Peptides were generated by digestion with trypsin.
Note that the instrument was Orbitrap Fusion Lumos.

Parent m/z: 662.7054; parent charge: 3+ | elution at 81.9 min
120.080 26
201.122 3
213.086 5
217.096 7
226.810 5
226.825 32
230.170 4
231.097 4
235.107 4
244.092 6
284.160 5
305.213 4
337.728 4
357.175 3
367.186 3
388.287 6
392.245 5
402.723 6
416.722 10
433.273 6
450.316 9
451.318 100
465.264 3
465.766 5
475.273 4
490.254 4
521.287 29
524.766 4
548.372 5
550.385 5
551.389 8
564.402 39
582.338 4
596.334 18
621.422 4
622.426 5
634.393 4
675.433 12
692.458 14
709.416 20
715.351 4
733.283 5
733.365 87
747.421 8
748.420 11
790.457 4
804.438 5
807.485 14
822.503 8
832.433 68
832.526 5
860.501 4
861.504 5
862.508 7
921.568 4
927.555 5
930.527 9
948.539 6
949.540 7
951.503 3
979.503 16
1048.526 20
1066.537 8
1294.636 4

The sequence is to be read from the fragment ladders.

Precursor (3+) at m/z 662.7054: neutral mass 1985.094 Da.

Reading the y ions from the C-terminus, with water plus a proton (19.018) as the start:
y1 451.318: +432.300 = K(+304.21)
y2 564.402: +113.084 = L/I
y3 692.458: +128.056 = Q
y4 807.485: +115.027 = D
Whole peptide (MH+) minus the last y ion: 1178.62 = a stretch that the mass alone does not identify

For the b series, read from the N-terminus and start from a proton (1.007):
b1 392.245: +391.238 = S with the terminal +304.21
b2 521.287: +129.042 = E
b4 733.365: +212.078 = perhaps D + P (order unknown)
b5 832.433: +99.068 = V
b6 979.503: +147.070 = F
b7 1066.537: +87.034 = S
b9 1294.636: +228.099 = perhaps D + L/I, or E + V, or M + P, or N + N (order unknown)
Subtract the last b ion from the whole peptide (MH+, less water): 673.46 = a stretch that the mass alone does not identify

Joining the ladders at b 1066.537 and y 807.485: 113.09 = L/I

The steps fix (tmtpro)-SE<gap 212.078>VFSLDQLK(tmtpro), where a mass stands for residues that they leave open. Leu and Ile weigh the same, so both are written L.

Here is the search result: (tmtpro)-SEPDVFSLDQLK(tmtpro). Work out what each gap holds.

PD accounts for the 212.078 gap (calc. 212.080).
Total: 1985.097 Da calculated, 1985.094 Da from the precursor.

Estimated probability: 99%
What each peak is:
* 120.080 = immonium F
* 201.122 = int SL
* 213.086 = int PD
* 217.096 = int FS-H2O
* 235.107 = int FS
* 244.092 = int DQ
* 305.213 = cleaved tag
* 357.175 = int LDQ
* 392.245 = b1
* 451.318 = y1
* 521.287 = b2
* 564.402 = y2
* 675.433 = y3-NH3
* 692.458 = y3
* 715.351 = b4-H2O
* 733.365 = b4
* 790.457 = y4-NH3
* 804.438 = a5
* 807.485 = y4
* 832.433 = b5
* 951.503 = a6
* 979.503 = b6
* 1048.526 = b7-H2O
* 1066.537 = b7
* 1294.636 = b9